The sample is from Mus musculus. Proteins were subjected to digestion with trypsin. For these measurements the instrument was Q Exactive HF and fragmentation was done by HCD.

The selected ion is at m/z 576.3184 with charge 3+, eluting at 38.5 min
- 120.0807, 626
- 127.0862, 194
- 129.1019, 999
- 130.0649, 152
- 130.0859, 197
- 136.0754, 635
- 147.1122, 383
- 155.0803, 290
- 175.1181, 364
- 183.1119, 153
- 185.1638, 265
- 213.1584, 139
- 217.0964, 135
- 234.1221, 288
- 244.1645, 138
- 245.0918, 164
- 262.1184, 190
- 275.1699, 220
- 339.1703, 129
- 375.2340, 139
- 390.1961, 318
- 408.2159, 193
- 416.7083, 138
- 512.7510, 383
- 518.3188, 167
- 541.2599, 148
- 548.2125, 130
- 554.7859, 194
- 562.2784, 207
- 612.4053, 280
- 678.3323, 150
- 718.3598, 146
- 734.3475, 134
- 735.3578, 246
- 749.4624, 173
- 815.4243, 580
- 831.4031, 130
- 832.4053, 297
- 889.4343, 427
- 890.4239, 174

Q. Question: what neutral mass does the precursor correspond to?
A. The neutral mass is 1725.933 Da, from (m/z − 1.00728) × 3.

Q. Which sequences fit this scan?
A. KAVTVLHYPGVTAN[+0.9840]GAK, 0.98

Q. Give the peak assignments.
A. 129.1019 is y1-H2O, 130.0859 is y1-NH3, 136.0754 is Imm-Y, 147.1122 is y1, 183.1119 is b2-NH3, 275.1699 is y3, 375.2340 is b7^2+, 390.1961 is y4, 408.2159 is y9^2+, 541.2599 is internal PGVTAN[+0.9840], 562.2784 is y6, 612.4053 is b6, 718.3598 is y8, 749.4624 is b7, 815.4243 is y9

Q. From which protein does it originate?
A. Cbp/p300-interacting transactivator 1 (Cited1, P97769), residues 40 to 56.